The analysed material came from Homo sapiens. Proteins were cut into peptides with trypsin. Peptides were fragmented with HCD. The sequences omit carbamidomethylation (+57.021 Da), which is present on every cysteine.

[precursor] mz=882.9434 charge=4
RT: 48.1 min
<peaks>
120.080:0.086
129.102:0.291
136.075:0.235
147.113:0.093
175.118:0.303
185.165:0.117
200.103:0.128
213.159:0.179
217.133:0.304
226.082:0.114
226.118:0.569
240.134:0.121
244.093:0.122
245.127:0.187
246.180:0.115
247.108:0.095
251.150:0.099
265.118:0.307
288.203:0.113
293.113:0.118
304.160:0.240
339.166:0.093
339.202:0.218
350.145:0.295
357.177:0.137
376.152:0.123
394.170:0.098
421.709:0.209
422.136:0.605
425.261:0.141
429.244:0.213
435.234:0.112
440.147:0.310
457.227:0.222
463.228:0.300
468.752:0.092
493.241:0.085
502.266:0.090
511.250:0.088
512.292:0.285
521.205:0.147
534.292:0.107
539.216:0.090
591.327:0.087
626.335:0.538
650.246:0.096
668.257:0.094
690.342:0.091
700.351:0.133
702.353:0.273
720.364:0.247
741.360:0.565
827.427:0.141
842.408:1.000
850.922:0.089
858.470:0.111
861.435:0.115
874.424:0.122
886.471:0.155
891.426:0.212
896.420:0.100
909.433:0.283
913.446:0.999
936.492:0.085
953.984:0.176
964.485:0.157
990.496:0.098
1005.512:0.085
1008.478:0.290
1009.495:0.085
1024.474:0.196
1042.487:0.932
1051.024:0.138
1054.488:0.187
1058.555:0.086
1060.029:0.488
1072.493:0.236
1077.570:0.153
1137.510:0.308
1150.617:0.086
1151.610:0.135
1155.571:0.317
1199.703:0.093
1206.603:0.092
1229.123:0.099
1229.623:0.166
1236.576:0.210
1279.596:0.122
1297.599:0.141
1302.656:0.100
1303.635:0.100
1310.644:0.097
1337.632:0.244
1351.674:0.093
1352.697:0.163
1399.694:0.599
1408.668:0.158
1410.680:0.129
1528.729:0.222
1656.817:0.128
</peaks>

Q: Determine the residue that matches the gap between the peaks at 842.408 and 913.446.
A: The distance between the peaks is 71.038, which fits the residue mass of alanine (A), 71.037.

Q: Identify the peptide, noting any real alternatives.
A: EYM[+15.9949]VEKIYPQIPDHLKEPFLEATDNSHLR (prob. 0.99)

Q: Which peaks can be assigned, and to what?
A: 842.408 -> y7, 913.446 -> y8, 1042.487 -> y9, 422.136 -> b3-H2O, 1399.694 -> y12, 226.118 -> internal PQ, 741.360 -> y6, 626.335 -> y5, 1060.029 -> y18++, 1155.571 -> y10, 440.147 -> b3, 265.118 -> a2, 217.133 -> internal PF-CO, 175.118 -> y1, 463.228 -> internal IPDH, 350.145 -> internal PDH, 512.292 -> y4, 909.433 -> b7, 720.364 -> internal PDHLKE, 1072.493 -> b8, 136.075 -> immonium Y, 457.227 -> y8++, 1528.729 -> y13, 339.202 -> internal PQI, 891.426 -> b7-H2O, 421.709 -> y7++, 1024.474 -> y9-H2O, 245.127 -> internal PF, 1054.488 -> b8-H2O, 953.984 -> y16++, 1229.623 -> y21++ M+1, 521.205 -> b4-H2O, 1297.599 -> b10, 425.261 -> y3, 1051.024 -> y18-H2O++, 700.351 -> y12++, 1410.680 -> b11, 1656.817 -> y14, 376.152 -> b3-CH4SO, 1279.596 -> b10-H2O, 293.113 -> b2, 288.203 -> y2, 534.292 -> internal EKIY, 1302.656 -> y11, 896.420 -> y8-NH3, 251.150 -> internal HL, 1229.123 -> y21++, 1310.644 -> y22++, 650.246 -> b5-H2O, 247.108 -> internal M[+15.9949]V, 668.257 -> b5, 502.266 -> internal IYPQ, 539.216 -> b4, 591.327 -> internal PDHLK, 120.080 -> immonium F

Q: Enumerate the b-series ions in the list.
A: b2, b3, b4, b5, b7, b8, b10 and b11.

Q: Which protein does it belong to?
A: Squalene monooxygenase (SQLE, Q14534), residues 358 to 386.